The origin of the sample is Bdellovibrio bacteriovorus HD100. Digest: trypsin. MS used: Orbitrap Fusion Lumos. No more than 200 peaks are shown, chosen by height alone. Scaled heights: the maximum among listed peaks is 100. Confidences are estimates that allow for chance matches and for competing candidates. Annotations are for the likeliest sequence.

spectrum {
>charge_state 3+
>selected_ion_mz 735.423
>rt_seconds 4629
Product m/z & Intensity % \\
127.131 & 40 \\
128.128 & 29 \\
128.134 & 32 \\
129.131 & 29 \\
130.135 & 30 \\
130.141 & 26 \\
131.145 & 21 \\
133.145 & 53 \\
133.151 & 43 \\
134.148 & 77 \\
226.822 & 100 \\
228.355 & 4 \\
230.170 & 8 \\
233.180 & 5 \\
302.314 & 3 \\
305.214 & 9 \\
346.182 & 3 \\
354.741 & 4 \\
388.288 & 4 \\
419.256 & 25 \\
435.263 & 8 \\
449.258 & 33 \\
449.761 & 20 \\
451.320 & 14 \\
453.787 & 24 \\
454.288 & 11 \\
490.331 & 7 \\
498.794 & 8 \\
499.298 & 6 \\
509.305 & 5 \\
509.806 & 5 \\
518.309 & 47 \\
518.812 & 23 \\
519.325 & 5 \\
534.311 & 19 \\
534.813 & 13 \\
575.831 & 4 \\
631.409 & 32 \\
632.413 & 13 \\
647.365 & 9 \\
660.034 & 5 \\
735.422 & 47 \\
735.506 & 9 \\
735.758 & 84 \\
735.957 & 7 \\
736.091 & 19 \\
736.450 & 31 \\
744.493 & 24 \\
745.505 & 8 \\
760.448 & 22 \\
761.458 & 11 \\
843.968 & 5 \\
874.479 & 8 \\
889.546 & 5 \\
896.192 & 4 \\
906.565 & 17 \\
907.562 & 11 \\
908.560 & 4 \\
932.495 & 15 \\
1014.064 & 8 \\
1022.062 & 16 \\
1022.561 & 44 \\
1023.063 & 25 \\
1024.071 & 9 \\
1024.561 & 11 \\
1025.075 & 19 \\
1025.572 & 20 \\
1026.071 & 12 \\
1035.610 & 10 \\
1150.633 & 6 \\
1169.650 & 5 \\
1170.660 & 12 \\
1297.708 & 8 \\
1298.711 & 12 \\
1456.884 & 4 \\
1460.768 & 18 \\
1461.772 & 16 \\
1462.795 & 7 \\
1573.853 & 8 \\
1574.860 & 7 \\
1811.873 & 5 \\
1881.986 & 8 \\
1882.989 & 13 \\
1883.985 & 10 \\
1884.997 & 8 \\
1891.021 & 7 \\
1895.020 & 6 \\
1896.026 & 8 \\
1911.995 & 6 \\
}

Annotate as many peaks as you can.
* 127.131 = reporter ion
* 128.128 = reporter ion
* 128.134 = reporter ion
* 129.131 = reporter ion
* 130.135 = reporter ion
* 130.141 = reporter ion
* 131.145 = reporter ion
* 133.145 = reporter ion
* 133.151 = reporter ion
* 134.148 = reporter ion
* 305.214 = tag ion
* 354.741 = y3++
* 419.256 = b1
* 453.787 = y5++
* 454.288 = y5++ M+1
* 490.331 = a2
* 509.305 = y6-H2O++
* 509.806 = y6-H2O++ M+1
* 518.309 = y6++
* 518.812 = y6++ M+1
* 631.409 = b3
* 632.413 = b3 M+1
* 735.422 = p+++
* 735.758 = p+++ M+1
* 736.091 = p+++ M+2
* 744.493 = b4
* 843.968 = y11++
* 889.546 = b5-H2O
* 906.565 = y5
* 907.562 = y5 M+1
* 908.560 = y5 M+2
* 1035.610 = y6
* 1150.633 = y7
* 1169.650 = b7
* 1297.708 = y8
* 1298.711 = y8 M+1
* 1460.768 = y9
* 1461.772 = y9 M+1
* 1573.853 = y10
* 1574.860 = y10 M+1

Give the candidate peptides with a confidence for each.
[+304.2071]-NVLIYFDEPTTK[+304.2071]R (confident)

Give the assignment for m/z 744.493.
The peak at m/z 744.493 is assigned to b4, which represents the first 4 residues (NVLI), charge 1+.

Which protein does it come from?
protein-glutamate O-methyltransferase (cheR, Q6MHS2), residues 236 to 248.

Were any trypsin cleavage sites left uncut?
It contains 1, located after K12.

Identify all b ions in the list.
b1, b3, b4 and b7.